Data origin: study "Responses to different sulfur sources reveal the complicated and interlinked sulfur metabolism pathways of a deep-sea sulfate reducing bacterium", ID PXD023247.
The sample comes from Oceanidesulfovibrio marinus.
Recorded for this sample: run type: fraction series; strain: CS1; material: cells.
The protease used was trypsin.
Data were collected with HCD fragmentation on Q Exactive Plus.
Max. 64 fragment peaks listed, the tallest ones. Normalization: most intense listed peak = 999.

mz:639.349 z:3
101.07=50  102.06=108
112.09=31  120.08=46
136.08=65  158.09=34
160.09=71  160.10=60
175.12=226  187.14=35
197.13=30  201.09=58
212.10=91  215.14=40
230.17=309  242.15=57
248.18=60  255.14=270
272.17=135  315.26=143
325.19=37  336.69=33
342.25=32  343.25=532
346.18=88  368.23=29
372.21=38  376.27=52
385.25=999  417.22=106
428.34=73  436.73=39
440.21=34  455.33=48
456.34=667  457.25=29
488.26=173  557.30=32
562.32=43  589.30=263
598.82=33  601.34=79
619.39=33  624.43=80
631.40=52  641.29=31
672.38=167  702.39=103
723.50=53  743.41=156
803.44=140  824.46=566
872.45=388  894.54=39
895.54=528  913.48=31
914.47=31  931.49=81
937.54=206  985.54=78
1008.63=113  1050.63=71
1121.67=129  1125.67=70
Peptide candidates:
#1 (+229.16)-EEIAAEIQTLTAAGNR - very high
Mods: a TMT 6/10/11-plex tag on the N-terminus
Calculated monoisotopic mass: 1915.0214 Da
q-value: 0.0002
Protein match: Bifunctional protein FolD (folD, A0ABX6NIS6)
Residues: 15-30
Species: Oceanidesulfovibrio marinus
Fragment matches:
y1 175.12
y3 346.18
y4 417.22
y6 589.30
y7 702.39
y8 803.44
y9 931.49
b2 488.26
b3 601.34
b4 672.38
b5 743.41
b6 872.45
b7 985.54
y1-17 158.09
y9-18 913.48
y9-17 914.47
y9-18^2+ 457.25
immonium Q 101.07
immonium E 102.06
immonium R-17 112.09
whole tag 230.17